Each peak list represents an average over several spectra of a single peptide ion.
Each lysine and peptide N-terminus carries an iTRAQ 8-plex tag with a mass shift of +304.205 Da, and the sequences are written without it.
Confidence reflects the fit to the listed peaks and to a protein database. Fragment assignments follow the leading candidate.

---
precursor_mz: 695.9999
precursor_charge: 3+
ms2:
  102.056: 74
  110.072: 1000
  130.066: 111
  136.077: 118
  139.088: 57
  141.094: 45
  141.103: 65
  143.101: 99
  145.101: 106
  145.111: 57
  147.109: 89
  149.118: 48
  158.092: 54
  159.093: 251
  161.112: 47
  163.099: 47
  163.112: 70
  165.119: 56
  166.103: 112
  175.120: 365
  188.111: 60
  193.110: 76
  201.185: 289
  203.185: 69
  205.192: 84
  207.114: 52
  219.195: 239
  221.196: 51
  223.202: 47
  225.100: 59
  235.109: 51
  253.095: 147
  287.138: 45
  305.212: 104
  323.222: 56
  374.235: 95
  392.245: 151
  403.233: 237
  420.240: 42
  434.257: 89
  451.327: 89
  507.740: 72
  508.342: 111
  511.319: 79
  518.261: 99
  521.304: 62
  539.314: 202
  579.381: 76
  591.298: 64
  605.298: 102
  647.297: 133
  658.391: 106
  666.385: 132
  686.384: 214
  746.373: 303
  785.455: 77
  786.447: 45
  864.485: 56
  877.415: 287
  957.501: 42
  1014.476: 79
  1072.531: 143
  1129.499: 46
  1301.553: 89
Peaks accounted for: {"175.120": "y1 +R", "403.233": "y3 +VE", "518.261": "y4 +D", "647.297": "y5 +E", "746.373": "y6 +V", "877.415": "y7 +M", "1014.476": "y8 +H", "507.740": "y8^2", "1129.499": "y9 +D", "1301.553": "y11 +GN[Deamidated]", "392.245": "b1 +S", "539.314": "b2 +F", "686.384": "b3 +F", "785.455": "b4 +V", "957.501": "b6 +GN[Deamidated]", "1072.531": "b7 +D", "605.298": "b8^2 +H", "158.092": "y1-17", "287.138": "y2-17", "521.304": "b2-18", "511.319": "a2", "658.391": "a3", "225.100": "DH-28 internal", "253.095": "DH internal", "102.056": "immonium E", "110.072": "immonium H", "305.212": "cleaved tag", "786.447": "b4 13C"}
Suggested sequence: SFFVGN[Deamidated]DHMVEDVER (0.99)
Mods: deamidation on N6
Elemental formula: C84[13C]7H136N23[15N]O30S
Monoisotopic mass: 2084.9780 Da
Explained intensity: 58%
Order taken from the database: G5-N6, V13-E14

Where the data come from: Taxonomy: Escherichia coli. Fragmented by HCD.